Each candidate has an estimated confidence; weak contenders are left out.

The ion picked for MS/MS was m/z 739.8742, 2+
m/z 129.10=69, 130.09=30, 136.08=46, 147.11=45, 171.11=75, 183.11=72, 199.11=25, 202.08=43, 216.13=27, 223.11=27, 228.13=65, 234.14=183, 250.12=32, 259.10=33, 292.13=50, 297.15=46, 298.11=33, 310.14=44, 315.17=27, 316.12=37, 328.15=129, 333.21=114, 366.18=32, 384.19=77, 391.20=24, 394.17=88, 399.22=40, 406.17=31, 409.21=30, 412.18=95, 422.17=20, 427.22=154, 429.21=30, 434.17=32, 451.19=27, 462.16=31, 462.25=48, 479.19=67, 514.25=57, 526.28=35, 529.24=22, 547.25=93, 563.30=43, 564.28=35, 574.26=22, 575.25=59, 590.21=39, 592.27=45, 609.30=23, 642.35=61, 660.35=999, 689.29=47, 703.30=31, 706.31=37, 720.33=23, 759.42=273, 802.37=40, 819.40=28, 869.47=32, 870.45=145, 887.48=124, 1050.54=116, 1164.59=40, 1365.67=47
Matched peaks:
y1	147.11
y2	234.14
y3	333.21
y4	462.25
y5	563.30
y6	660.35
y7	759.42
y8	887.48
y9	1050.54
y10	1164.59
y13	1365.67
b2	171.11
b3	228.13
b4	315.17
b5	429.21
b6	592.27
b7	720.33
b8	819.40
y1-H2O	129.10
y1-NH3	130.09
y2-H2O	216.13
y6-H2O	642.35
y8-H2O	869.47
y8-NH3	870.45
b4-H2O	297.15
b5-NH3	412.18
b6-H2O	574.26
b6-NH3	575.25
b7-NH3	703.30
b8-NH3	802.37
a6	564.28
internal-PT	199.11
internal-SN	202.08
internal-GSN	259.10
internal-YQ	292.13
internal-PTE-H2O	310.14
internal-GGSN	316.12
internal-PTE	328.15
internal-YQV	391.20
internal-NYQ	406.17
internal-GSNY	422.17
internal-VPTE	427.22
internal-PTEVS	514.25
imm(Y)	136.08
Peptide: IGGSNYQVPTEVSK
Est. probability: 99%
Close rivals: none
Elemental formula: C64H103N17O23 | Theoretical neutral mass: 1477.7413 Da | Mass error: -5.0 ppm | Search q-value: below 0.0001

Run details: The protease here was trypsin. Mass spectrometer: Orbitrap Exploris 480. Fragmentation method: HCD.